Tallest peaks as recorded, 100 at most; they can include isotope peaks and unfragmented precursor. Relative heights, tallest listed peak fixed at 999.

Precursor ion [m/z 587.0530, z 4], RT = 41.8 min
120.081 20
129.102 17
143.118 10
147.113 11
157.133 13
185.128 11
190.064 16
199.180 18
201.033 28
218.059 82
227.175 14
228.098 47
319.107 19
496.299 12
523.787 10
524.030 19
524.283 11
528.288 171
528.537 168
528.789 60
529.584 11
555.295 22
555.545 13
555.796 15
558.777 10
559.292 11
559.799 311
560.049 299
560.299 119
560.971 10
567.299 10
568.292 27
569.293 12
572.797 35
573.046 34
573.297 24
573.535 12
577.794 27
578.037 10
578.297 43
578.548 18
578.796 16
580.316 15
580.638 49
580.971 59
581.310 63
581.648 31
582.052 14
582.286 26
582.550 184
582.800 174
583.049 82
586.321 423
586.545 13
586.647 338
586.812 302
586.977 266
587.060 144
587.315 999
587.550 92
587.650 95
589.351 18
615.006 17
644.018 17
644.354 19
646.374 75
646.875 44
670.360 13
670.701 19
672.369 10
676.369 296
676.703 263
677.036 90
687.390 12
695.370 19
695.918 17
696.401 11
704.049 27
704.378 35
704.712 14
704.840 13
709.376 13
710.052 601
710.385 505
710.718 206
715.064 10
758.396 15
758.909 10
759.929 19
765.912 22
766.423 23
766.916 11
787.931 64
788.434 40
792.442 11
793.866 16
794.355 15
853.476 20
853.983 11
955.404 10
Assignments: 147.113 -> y(1)+ +K; 496.299 -> y(9)++; 589.351 -> y(11)++ +SV; 646.374 -> y(12)++ +N; 853.476 -> y(16)++; 615.006 -> y(17)+++ +H; 644.018 -> y(18)+++ +S; 676.369 -> y(19)+++ +P; 710.052 -> y(20)+++ +T; 572.797 -> y(21)++++ +C(+57.02); 218.059 -> b(2)+ +GC(+57.02); 319.107 -> b(3)+ +T; 955.404 -> b(9)+; 129.102 -> y(1)-H2O+; 687.390 -> y(13)-NH3++; 190.064 -> a(2)+; 582.550 -> precursor-H2O++++; 582.800 -> precursor-NH3++++; 120.081 -> imm F; 573.046 -> y(21)++++ isotope; 573.297 -> y(21)++++ 2nd isotope; 583.049 -> precursor-NH3++++ isotope; 644.354 -> y(18)+++ isotope; 646.875 -> y(12)++ isotope; 676.703 -> y(19)+++ isotope; 677.036 -> y(19)+++ 2nd isotope; 710.385 -> y(20)+++ isotope; 710.718 -> y(20)+++ 2nd isotope; 853.983 -> y(16)++ isotope
Proposed sequence: GC(+57.02)TPSHSDLVNSVAKSGIQFLK
Certainty: confident
Modified residues: carbamidomethylation on C2
Molecular formula: C101H165N29O33S
Mass error: -0.7 ppm
Measured neutral mass: 2344.183 Da
Residues whose order the peaks leave open: S7-L9, S12-V13, A14-L21

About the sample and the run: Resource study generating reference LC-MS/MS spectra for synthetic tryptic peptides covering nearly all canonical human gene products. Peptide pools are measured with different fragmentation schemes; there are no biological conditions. Conditions of this sample: run type: standard. Peptide fragmentation: HCD. Sample: chemically synthesised peptides.